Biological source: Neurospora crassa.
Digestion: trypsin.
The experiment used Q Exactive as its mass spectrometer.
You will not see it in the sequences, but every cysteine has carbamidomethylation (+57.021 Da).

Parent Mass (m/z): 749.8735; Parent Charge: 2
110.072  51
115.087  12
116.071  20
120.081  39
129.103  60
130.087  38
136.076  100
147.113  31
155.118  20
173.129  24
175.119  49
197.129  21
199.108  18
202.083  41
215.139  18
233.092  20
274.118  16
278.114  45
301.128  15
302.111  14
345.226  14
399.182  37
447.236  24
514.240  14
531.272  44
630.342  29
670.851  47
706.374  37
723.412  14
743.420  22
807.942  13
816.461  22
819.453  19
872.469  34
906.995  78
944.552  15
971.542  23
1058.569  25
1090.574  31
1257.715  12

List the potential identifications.
YNYSVEIVPVCR
Match probability: 0.99

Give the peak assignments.
175.119 y1, 531.272 y4, 630.342 y5, 743.420 y6, 872.469 y7, 971.542 y8, 1058.569 y9, 278.114 b2, 514.240 y4-NH3, 136.076 immonium Y